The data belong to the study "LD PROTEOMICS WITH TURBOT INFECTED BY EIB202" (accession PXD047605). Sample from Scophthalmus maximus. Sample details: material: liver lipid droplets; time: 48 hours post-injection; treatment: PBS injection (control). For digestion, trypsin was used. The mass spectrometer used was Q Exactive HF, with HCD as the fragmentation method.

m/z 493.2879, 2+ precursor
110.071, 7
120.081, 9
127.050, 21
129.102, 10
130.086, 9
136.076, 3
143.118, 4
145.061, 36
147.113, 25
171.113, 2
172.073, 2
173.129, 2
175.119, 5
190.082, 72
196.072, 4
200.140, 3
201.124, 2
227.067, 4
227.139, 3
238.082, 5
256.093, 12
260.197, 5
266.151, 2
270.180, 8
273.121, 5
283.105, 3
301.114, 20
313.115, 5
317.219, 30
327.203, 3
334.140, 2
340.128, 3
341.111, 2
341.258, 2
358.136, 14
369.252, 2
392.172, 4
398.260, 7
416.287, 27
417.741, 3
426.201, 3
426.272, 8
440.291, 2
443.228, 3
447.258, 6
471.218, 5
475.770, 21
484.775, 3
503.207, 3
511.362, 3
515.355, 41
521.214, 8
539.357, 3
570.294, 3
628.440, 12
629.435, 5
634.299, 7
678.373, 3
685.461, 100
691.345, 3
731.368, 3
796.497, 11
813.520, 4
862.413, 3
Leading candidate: (+57.02)-DQGIVVGIK
Conf.: likely
Other possibilities: D(+57.02)QGIVVGIK (unlikely)
The fragments leave the site open.
What each peak is (first sequence): 129.102 -> y(1)-18, 130.086 -> y(1)-17, 143.118 -> int. GI-28, 145.061 -> a(1), 147.113 -> y(1), 171.113 -> int. GI, 260.197 -> y(2), 270.180 -> int. GIV, 273.121 -> a(2), 283.105 -> b(2)-18, 301.114 -> b(2), 317.219 -> y(3), 340.128 -> b(3)-18, 341.111 -> b(3)-17, 358.136 -> b(3), 369.252 -> int. GIVV, 416.287 -> y(4), 443.228 -> a(4), 471.218 -> b(4), 484.775 -> parent-17(2+), 515.355 -> y(5), 570.294 -> b(5), 628.440 -> y(6), 685.461 -> y(7), 796.497 -> y(8)-17, 813.520 -> y(8)